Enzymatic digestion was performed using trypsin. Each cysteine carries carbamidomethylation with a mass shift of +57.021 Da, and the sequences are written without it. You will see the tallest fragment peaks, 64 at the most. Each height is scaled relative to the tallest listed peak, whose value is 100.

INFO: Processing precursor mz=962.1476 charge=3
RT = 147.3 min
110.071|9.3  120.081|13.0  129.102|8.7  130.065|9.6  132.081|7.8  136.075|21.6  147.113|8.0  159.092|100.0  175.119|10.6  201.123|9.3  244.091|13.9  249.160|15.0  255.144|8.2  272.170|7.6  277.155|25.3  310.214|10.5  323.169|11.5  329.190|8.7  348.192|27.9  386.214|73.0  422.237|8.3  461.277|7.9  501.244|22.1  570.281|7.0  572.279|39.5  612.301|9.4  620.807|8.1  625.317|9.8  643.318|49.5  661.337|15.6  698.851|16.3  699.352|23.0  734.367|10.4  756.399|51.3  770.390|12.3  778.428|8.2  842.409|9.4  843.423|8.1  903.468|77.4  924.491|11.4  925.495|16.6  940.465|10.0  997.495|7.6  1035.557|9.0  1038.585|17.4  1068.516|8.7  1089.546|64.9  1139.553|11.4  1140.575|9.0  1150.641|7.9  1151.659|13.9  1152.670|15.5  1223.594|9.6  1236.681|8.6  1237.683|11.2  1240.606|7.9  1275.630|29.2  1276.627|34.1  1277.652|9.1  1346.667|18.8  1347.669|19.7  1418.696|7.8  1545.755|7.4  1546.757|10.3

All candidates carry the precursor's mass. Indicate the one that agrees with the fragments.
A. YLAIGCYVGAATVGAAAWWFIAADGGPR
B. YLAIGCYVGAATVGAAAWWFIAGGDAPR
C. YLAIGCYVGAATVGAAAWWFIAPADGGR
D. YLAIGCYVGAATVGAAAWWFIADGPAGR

YLAIGCYVGAATVGAAAWWFIAADGGPR, choice A. Matches (b and y ions) = 20 for A, 18 for B, 17 for C and 17 for D.

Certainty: very high, 99%
Fragment matches:
mz,ion
159.092,imm W
903.468,y9+
386.214,y4+
1089.546,y10+
756.399,y8+
643.318,y7+
572.279,y6+
1276.627,y11+ 13C
1275.630,y11+
348.192,b3+
277.155,b2+
501.244,y5+
136.075,imm Y
1347.669,y12+ 13C
1346.667,y12+
249.160,a2+
244.091,int ADG
120.081,imm F
1139.553,b11+
175.119,y1+
1546.757,y15+ 13C
940.465,b8+
201.123,int TV
329.190,y3+
1068.516,b10+
255.144,y2-NH3+
1240.606,b12+
461.277,b4+
272.170,y2+
1545.755,y15+